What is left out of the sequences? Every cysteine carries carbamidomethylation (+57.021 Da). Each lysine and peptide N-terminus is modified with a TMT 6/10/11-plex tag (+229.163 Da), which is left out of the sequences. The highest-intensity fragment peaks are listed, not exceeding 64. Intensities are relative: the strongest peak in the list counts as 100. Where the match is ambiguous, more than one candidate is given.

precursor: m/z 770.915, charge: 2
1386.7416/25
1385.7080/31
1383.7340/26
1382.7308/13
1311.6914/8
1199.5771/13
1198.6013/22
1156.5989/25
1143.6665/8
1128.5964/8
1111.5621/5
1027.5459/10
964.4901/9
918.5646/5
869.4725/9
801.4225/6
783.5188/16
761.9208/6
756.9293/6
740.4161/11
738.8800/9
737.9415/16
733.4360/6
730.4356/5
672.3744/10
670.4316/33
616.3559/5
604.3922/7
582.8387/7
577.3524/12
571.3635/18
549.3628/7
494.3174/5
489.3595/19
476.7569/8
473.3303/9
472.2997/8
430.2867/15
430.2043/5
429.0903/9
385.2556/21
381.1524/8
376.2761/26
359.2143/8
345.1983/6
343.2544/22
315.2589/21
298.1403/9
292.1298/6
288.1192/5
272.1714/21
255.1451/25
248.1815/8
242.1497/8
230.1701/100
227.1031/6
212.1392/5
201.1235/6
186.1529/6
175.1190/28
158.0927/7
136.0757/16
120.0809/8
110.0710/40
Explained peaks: {"intact tag": 230.17, "y1": 175.12, "y2-NH3": 255.15, "b1": 343.25, "a1": 315.26, "y3": 385.26, "y2": 272.17, "Y immonium": 136.08, "b2": 430.29, "b3": 577.35, "b4": 740.42, "y6": 672.37, "b7": 1027.55, "b5": 869.47, "y8": 964.49, "F immonium": 120.08, "y1-NH3": 158.09, "a3": 549.36, "y7": 801.42, "precursor-H2O²⁺": 761.92, "y9": 1111.56, "int(ETG)": 288.12}
Interpretation: LSFYETGEIPR
Confidence in the match: 0.99
Close rivals: -
PTMs: only the fixed ones; Theoretical neutral mass: 1539.8136 Da; Explained intensity: 42%; Cleavages seen: 9 of 10; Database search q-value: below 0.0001; Source protein: Nucleolar protein 56 (Nop56, F7FCF9); Species: Rattus norvegicus; Precursor neutral mass: 1539.815 Da; Residues the ladder does not order: T6-G7

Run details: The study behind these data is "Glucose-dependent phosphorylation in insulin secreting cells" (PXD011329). The material is from Rattus norvegicus. Sample details: strain: INS-1E; material: cell lysate; medium: Krebs-Ringer bicarbonate HEPES buffer; multiplexed conditions: high glucose 16.7 mM and low glucose 2.5 mM at 5, 30 and 60 min. The proteins were cleaved with trypsin. The peptides were measured on LTQ Orbitrap Elite.